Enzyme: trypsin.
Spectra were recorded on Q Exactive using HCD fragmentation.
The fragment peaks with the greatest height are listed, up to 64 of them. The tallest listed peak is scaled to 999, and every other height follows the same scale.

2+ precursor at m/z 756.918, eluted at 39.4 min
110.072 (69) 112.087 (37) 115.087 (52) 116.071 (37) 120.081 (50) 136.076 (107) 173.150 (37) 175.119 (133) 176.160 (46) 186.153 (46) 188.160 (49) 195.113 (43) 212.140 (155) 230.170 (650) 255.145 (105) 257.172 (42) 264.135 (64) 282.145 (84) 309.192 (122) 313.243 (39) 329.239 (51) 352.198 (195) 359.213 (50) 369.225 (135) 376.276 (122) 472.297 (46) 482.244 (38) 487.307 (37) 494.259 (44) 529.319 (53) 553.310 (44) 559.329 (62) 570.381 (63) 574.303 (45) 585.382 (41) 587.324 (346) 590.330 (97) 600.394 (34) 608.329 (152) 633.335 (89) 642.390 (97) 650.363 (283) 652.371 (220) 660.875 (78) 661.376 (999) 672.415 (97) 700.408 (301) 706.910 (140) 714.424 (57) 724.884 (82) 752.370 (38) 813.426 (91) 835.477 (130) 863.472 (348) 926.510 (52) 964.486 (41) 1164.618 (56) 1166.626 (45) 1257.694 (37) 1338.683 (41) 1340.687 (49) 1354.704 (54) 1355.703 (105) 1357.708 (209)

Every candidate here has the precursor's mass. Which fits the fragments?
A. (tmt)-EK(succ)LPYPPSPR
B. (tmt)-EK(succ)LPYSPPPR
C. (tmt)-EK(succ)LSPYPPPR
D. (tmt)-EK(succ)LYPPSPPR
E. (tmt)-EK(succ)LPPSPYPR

Answer: D

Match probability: 90%
Fragment assignments: immonium R-NH3 112.087; immonium Y 136.076; y1 175.119; intact tag 230.170; y2-NH3 255.145; internal PPS-H2O 264.135; internal PPS 282.145; y3-NH3 352.198; b1 359.213; y3 369.225; y5 553.310; a2 559.329; b2 587.324; y6-NH3 633.335; y6 650.363; a3 672.415; b3 700.408; y7 813.426; a4 835.477; b4 863.472; y8 926.510